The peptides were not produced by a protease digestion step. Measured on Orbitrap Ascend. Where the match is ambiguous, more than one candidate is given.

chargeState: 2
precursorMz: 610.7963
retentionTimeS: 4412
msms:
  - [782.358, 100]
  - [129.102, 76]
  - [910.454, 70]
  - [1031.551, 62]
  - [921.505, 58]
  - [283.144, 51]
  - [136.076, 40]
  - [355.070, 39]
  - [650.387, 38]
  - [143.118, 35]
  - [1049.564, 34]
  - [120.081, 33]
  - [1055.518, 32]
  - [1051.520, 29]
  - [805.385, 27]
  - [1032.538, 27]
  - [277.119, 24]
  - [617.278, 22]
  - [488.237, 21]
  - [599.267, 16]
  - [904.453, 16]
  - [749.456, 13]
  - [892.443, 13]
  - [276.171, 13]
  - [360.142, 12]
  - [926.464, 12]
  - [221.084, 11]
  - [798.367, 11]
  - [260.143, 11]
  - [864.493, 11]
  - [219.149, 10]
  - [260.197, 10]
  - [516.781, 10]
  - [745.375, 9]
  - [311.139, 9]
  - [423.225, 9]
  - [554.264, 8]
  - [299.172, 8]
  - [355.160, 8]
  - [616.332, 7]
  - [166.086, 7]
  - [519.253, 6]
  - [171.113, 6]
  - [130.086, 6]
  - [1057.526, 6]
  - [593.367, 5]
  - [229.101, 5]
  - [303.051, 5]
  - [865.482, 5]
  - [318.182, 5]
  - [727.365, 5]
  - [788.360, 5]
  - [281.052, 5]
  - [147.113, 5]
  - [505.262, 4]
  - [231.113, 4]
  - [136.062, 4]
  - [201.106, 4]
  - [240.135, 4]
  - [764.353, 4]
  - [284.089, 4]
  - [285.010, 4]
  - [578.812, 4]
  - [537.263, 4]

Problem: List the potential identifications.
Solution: YFKPMMKEF
Estimated confidence: 99%

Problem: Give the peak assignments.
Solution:
m/z 120.081: F immonium
m/z 136.076: Y immonium
m/z 166.086: y1
m/z 277.119: y2-H2O
m/z 283.144: a2
m/z 311.139: b2
m/z 360.142: internal PMM
m/z 423.225: y3
m/z 488.237: internal KPMM
m/z 554.264: y4
m/z 617.278: internal PMMKE
m/z 764.353: y6-H2O
m/z 782.358: y6
m/z 798.367: b6
m/z 892.443: y7-H2O
m/z 910.454: y7
m/z 926.464: b7
m/z 1057.526: y8
Probably mixed in: AVQGDVGSFVLK (2+), giving y1 147.113, b2 171.113, y2 260.197, b3 299.172, y5 593.367, y6 650.387, y7 749.456, y9 921.505, y10 1049.564